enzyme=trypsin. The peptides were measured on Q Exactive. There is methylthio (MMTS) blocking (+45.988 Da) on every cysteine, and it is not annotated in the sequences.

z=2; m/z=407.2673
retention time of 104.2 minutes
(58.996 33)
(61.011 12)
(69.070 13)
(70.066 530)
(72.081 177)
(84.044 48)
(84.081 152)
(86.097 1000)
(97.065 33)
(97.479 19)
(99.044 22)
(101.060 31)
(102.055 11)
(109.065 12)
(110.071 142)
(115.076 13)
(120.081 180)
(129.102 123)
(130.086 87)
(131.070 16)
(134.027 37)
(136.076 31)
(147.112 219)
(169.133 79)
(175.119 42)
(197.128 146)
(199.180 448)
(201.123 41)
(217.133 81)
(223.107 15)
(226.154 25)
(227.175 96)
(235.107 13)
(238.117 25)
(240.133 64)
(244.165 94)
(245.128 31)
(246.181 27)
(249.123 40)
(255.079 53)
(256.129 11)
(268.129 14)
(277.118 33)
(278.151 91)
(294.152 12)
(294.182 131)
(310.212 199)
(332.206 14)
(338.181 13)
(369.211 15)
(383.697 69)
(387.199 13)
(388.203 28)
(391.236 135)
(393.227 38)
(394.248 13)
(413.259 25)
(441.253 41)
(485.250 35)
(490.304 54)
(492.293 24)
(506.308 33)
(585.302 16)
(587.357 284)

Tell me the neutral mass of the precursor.
That works out to 812.520 Da: (m/z − 1.00728) × 2.

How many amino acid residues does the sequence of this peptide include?
Length: 7 residues.

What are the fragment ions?
y1 147.11, y2 278.15, y3 391.24, y4 490.30, y5 587.36, y5^2+ 294.18, b2 227.18, y1-H2O 129.10, y1-NH3 130.09, a2 199.18, int(PV-CO) 169.13, int(PV) 197.13, int(LPV) 310.21, int(PVLM) 441.25, imm(P) 70.07, imm(V) 72.08, imm(K-NH3) 84.08, imm(L/I) 86.10

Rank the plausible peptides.
LLPVLMK - near certain

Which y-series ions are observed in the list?
y1, y2, y3, y4 and y5.